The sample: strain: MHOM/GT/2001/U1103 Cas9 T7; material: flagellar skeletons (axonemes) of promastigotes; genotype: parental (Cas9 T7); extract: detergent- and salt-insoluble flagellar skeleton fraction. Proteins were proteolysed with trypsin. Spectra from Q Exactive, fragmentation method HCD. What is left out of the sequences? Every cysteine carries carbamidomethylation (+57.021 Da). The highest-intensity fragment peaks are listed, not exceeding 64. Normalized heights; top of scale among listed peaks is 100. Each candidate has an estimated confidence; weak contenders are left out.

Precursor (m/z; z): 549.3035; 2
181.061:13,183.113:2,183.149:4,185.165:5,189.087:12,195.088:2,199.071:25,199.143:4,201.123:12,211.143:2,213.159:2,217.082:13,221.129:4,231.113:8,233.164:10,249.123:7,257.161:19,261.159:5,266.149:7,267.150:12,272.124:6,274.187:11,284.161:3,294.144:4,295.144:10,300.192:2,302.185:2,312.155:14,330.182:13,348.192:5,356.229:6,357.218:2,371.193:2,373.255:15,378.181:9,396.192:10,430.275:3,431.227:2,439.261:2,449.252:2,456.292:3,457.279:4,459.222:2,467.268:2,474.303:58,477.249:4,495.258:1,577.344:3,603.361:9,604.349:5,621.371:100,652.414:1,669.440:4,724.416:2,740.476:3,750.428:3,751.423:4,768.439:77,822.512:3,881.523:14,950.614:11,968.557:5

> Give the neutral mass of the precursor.
1096.592 Da, which is the difference m/z − 1.00728 multiplied by 2.

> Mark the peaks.
183.11 internal-SL-H2O | 189.09 a2 | 199.07 b2-H2O | 199.14 internal-VV | 201.12 internal-SL | 217.08 b2 | 221.13 internal-FT-CO | 231.11 internal-FT-H2O | 233.16 internal-LF-CO | 249.12 internal-FT | 257.16 y2-NH3 | 261.16 internal-LF | 267.15 internal-FF-CO | 274.19 y2 | 295.14 internal-FF | 300.19 internal-TVV | 302.19 y5-H2O^2 | 312.16 b3-H2O | 330.18 internal-SLF-H2O | 348.19 internal-SLF | 356.23 y3-NH3 | 373.26 y3 | 378.18 internal-FFT-H2O | 396.19 internal-FFT | 456.29 y4-H2O | 457.28 y4-NH3 | 459.22 b4-H2O | 474.30 y4 | 495.26 internal-SLFF | 603.36 y5-H2O | 604.35 y5-NH3 | 621.37 y5 | 750.43 y6-H2O | 768.44 y6 | 881.52 y7 | 968.56 y8

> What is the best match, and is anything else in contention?
  ESLFFTVVR: 99%